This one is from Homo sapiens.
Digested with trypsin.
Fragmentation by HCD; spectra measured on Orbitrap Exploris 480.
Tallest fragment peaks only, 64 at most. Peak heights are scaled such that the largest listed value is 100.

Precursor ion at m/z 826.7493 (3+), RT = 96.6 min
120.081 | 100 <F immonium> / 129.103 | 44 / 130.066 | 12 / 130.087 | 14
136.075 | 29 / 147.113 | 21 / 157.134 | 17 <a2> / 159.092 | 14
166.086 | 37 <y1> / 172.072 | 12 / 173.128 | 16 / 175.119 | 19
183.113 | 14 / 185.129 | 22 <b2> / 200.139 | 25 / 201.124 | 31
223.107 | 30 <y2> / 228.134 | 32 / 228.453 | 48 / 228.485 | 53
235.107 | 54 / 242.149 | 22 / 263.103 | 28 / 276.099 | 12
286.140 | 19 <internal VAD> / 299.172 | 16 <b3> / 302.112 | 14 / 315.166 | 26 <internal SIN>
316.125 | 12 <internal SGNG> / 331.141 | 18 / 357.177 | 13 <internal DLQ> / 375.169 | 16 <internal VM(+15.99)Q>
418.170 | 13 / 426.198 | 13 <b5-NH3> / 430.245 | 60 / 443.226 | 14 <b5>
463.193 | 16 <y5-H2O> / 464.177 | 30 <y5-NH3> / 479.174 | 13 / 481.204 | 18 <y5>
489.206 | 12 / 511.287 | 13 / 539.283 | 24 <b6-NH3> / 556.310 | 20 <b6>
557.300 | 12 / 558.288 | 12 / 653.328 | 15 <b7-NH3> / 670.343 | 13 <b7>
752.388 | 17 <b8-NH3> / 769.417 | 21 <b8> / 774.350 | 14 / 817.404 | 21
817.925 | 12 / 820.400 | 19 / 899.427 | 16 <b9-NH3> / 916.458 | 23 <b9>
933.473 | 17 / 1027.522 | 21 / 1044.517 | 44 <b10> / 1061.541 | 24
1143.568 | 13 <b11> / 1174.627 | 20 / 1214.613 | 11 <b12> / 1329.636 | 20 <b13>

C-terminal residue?
F = phenylalanine.

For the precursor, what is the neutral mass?
First m/z − 1.00728, then × 3: 2477.226 Da.

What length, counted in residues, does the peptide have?
The peptide is 24 residues long.

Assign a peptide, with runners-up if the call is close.
LANSGINVM(+15.99)QVADLQSINISGNGF
ID confidence: 0.99

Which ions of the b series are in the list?
b2, b3, b5, b6, b7, b8, b9, b10, b11, b12 and b13.

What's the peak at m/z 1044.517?
Ion: b10. m/z: 1044.517. Corresponds to the first 10 residues (LANSGINVMQ), charge 1+.

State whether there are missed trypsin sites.
No site was missed.